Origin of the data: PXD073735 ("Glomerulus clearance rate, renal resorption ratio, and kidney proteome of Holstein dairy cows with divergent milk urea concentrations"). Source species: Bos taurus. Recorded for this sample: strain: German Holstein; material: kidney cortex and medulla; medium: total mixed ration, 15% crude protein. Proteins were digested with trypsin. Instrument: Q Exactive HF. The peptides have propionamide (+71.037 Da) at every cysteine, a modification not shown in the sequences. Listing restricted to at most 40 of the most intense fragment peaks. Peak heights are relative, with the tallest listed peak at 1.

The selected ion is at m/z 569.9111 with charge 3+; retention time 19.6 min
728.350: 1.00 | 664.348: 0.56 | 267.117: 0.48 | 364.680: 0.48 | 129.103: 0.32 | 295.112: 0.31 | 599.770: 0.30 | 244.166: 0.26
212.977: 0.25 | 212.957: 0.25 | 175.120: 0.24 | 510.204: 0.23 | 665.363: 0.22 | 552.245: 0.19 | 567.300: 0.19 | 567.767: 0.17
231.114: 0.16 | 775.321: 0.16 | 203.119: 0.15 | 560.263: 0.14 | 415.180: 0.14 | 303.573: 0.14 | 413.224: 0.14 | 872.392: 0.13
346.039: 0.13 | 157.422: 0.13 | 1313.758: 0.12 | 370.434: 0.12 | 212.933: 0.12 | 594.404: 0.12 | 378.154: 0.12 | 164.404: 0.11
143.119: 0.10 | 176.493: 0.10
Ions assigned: 175.120: y(1) +R | 413.224: y(3) +TH | 560.263: y(4) +M[Oxidation] | 728.350: y(6) +PA | 364.680: y(6)(2+) | 599.770: y(11)(2+) | 295.112: b(2) +M[Oxidation]F | 510.204: b(4) +TN | 567.300: y(5)-CH4SO | 567.767: y(11)-CH4SO(2+) | 231.114: b(2)-CH4SO | 378.154: b(3)-H2O | 267.117: a(2)
ID: M[Oxidation]FTNPDNGSPAM[Oxidation]THR, very high, 99%
Elemental formula: C69H106N22O25S2
Bond coverage: 6 of 14
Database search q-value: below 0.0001
Protein match: Electrogenic sodium bicarbonate cotransporter 1 (SLC4A4, Q9GL77)
Location: 237-251
Organism: Bos taurus